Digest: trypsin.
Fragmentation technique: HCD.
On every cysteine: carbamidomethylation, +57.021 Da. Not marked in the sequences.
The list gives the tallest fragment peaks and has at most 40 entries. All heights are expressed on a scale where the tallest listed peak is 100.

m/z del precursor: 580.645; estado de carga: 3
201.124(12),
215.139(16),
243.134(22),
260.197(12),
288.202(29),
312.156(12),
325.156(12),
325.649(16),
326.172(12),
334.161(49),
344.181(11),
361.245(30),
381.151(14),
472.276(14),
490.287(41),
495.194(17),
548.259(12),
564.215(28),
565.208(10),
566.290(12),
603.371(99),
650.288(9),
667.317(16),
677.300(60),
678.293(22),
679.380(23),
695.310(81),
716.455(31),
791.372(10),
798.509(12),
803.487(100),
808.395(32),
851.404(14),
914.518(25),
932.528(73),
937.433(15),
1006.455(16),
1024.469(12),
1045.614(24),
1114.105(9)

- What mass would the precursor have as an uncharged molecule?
  1738.913 Da. Working: subtract the proton mass 1.00728 from the m/z, then multiply by 3.

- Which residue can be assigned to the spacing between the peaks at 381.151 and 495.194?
  For a gap of 114.043, the match is asparagine (N), with residue mass 114.043.

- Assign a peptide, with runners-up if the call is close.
  NEHNSILQ(deam)SLLETLK
Match confidence: 99%
Runners-up: -

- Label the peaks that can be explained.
  201.124 int(SI), 215.139 int(TL), 243.134 int(LQ(deam)), 260.197 y2, 326.172 int(LET-18), 344.181 int(LET), 361.245 y3, 381.151 b3, 472.276 y4-18, 490.287 y4, 495.194 b4, 564.215 b5-18, 603.371 y5, 667.317 a6, 677.300 b6-18, 695.310 b6, 716.455 y6, 791.372 b7-17, 803.487 y7, 808.395 b7, 914.518 y8-18, 932.528 y8, 937.433 b8, 1006.455 b9-18, 1024.469 b9, 1045.614 y9